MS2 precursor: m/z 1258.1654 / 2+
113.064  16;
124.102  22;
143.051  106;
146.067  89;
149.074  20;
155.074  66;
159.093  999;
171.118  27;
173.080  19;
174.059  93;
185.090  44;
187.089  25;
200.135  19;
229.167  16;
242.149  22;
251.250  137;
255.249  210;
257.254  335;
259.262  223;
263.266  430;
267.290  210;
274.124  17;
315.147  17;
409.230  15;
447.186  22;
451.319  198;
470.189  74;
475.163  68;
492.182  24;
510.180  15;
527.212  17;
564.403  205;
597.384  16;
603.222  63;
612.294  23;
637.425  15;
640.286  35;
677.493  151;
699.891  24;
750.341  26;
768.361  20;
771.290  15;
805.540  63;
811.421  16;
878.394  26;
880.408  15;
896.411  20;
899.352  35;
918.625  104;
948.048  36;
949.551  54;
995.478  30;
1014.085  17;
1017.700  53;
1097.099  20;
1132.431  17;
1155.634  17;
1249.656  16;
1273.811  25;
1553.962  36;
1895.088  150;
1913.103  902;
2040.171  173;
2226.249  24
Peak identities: [(451.319, "y1 +K(+304.21)"), (564.403, "y2 +L"), (677.493, "y3 +L"), (805.540, "y4 +Q"), (918.625, "y5 +L"), (1017.700, "y6 +V"), (1273.811, "y8 +QQ"), (1913.103, "y14"), (174.059, "b1 +(+42.01)-M"), (475.163, "b3 +DW"), (603.222, "b4 +Q"), (1895.088, "y14-H2O"), (948.048, "y14-H2O(2+)"), (1249.656, "p-NH3(2+)"), (242.149, "int(LQ)"), (315.147, "int(WQ)"), (470.189, "int(QPDE)"), (527.212, "int(PDEQG)"), (159.093, "imm. W")]
Top candidate: (+42.01)-MDWQPDEQGLQQVLQLLK(+304.21)
Confidence in the match: 99%
Modifications: acetylation on the N-terminus and a TMTpro tag on K18
Calculated mass: 2514.3113 Da
Share of listed intensity explained: 54%
Bond coverage: 10 of 17
Protein match: Transportin-2 isoform X7 (Tnpo2, A0A9J7FKS6)
Location: 1-18
Taxon: Cricetulus griseus
Precursor neutral mass: 2514.316 Da
Residues whose order the peaks leave open: D2-W3, P5-L10

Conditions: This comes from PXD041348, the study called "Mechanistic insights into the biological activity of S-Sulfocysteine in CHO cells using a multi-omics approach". Taxon: Cricetulus griseus. Enzyme: trypsin. Spectra from timsTOF Pro.